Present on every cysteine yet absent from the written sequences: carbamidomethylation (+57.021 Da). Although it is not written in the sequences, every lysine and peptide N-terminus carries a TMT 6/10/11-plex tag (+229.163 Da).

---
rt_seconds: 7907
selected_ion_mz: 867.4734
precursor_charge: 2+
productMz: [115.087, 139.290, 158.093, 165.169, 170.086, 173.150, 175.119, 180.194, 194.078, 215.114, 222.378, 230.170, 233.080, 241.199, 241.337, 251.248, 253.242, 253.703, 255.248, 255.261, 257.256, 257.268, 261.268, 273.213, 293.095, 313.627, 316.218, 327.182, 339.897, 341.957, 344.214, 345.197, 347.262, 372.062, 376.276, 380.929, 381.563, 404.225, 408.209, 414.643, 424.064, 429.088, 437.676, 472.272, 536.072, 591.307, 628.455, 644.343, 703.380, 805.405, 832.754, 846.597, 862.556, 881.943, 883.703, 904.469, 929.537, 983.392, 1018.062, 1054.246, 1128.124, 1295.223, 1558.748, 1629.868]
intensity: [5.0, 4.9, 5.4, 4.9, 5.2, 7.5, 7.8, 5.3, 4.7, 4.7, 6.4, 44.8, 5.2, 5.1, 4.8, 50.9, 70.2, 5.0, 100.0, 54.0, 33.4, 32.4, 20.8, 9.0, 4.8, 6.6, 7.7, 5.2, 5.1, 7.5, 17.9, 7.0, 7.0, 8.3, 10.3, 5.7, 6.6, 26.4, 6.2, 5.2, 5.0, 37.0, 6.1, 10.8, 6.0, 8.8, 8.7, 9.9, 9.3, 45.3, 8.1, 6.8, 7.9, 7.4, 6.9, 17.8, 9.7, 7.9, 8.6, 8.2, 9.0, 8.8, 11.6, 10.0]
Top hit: NQAFDVVLVDTAGR (very likely)
Modifications: only the fixed ones | Molecular formula: C73[13C]4H125N20[15N]O24 | Precursor mass error: +0.7 ppm | Matched intensity: 22% | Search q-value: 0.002 | Order taken from the database: A3-D5, V7-D10, T11-G13
Fragment ions:
158.093 → y1-NH3
175.119 → y1
215.114 → y2-NH3
230.170 → intact tag
316.218 → a1
344.214 → b1
404.225 → y4
472.272 → b2
805.405 → b5
904.469 → b6
929.537 → y9

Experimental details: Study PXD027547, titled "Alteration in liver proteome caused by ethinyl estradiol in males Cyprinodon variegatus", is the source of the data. Organism: Cyprinodon variegatus. Recorded for this sample: run type: fraction series; material: liver; sex: male; TMT mix: 5 ethinyl estradiol 100 ng/L pools and 5 solvent control (DMSO) pools; time: 7 days exposure. Proteins were cut into peptides with trypsin. Note that the instrument was LTQ Orbitrap Elite.